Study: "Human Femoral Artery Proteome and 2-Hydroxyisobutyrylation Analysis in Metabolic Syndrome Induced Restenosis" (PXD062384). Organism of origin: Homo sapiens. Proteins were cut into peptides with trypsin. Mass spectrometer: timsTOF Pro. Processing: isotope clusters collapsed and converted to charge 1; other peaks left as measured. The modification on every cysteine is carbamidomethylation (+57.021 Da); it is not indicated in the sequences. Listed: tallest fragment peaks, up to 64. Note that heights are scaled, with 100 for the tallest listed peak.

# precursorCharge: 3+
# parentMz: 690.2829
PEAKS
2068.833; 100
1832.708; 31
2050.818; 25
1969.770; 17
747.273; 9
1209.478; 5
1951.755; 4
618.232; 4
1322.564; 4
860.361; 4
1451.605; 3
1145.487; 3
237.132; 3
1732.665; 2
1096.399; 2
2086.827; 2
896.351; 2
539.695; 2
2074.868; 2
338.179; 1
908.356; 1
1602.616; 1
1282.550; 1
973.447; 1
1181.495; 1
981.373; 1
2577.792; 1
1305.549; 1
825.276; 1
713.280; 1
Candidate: VHTECCHGDLLECAD[Dehydrated]DR - toss-up, 45% or VHTECCHGDLLECADD[Dehydrated]R - toss-up, 45%
Same sequence; the site is what is uncertain.
Protein's organism: Homo sapiens
Neutral mass: 2067.827 Da
Assigned peaks for the first candidate: 2068.833 precursor; 1832.708 y15; 1969.770 y16; 747.273 y6; 1209.478 b10; 1951.755 y16-H2O; 618.232 y5; 1322.564 b11; 860.361 y7; 1451.605 b12; 1145.487 y10; 237.132 b2; 1096.399 b9; 539.695 b9-H2O++; 338.179 b3; 908.356 y15-NH3++; 1602.616 y13; 1282.550 y11; 973.447 y8; 981.373 b8; 713.280 y12-NH3++